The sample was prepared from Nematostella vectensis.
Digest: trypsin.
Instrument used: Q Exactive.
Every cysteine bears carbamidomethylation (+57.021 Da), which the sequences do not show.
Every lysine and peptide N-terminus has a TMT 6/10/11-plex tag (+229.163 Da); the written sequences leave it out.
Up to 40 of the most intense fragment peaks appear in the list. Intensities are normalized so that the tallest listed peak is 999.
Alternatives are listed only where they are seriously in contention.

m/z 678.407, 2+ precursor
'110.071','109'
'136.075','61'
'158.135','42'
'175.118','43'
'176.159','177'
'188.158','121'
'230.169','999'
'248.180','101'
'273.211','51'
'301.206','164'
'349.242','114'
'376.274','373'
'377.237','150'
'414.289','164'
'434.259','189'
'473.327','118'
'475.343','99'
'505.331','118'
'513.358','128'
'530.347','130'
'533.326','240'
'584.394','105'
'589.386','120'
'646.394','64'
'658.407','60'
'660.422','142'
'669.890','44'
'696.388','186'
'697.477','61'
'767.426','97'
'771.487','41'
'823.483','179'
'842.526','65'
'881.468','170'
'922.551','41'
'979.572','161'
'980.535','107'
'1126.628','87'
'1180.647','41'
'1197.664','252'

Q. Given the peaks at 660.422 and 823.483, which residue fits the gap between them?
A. The match is tyrosine (Y): gap 163.061, residue mass 163.063.

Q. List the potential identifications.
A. FGVYANVK
Match confidence: confident, 99%

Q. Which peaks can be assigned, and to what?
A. {"immonium Y": 136.075, "tag ion": 230.169, "a1": 349.242, "y1": 376.274, "b1": 377.237, "b2": 434.259, "y2": 475.343, "a3": 505.331, "b3": 533.326, "y3": 589.386, "y4": 660.422, "parent-NH3++": 669.890, "b4": 696.388, "b5": 767.426, "y5": 823.483, "b6": 881.468, "y6": 922.551, "y7": 979.572, "b7": 980.535}